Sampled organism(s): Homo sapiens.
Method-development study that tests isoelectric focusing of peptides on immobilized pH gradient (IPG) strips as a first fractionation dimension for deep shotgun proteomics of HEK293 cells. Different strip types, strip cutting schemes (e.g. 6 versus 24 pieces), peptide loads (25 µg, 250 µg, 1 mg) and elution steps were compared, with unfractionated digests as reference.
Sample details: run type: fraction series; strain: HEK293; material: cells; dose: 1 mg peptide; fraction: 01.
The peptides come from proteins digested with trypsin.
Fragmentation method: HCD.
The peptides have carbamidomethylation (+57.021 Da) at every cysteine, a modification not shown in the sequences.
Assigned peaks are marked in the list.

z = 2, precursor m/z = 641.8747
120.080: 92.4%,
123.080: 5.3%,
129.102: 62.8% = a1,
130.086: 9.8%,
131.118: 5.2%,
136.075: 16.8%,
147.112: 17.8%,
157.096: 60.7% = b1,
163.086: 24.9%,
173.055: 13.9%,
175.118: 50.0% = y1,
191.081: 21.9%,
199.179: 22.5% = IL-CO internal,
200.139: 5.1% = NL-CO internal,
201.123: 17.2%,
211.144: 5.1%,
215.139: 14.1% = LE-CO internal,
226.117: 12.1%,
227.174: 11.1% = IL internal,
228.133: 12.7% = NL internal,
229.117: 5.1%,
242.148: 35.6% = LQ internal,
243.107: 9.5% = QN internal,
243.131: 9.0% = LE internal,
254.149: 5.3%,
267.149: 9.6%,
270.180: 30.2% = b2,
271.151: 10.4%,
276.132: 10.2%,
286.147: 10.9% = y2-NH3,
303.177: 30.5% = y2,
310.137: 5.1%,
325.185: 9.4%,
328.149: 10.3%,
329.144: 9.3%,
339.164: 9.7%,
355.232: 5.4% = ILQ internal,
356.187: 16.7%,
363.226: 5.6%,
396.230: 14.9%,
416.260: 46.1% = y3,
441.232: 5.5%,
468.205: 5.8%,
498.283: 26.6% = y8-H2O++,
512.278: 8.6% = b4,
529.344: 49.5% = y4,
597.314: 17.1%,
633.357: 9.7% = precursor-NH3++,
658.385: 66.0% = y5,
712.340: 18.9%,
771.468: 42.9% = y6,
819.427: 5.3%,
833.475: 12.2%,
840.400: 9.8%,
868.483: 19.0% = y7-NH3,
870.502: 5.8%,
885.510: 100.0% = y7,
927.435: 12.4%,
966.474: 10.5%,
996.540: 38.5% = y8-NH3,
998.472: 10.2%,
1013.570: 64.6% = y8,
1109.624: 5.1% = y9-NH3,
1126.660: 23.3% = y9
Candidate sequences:
- [+43.0058]-LLQNLEILQR (almost certain)
Elemental formula: C56H99N17O17
Backbone bonds with an ion: 9 of 9
Source protein: Oxysterol-binding protein-related protein 6 (OSBPL6, Q9BZF3)
Location: 278-287
Measured neutral mass: 1281.735 Da
Order not fixed by the main ion series: none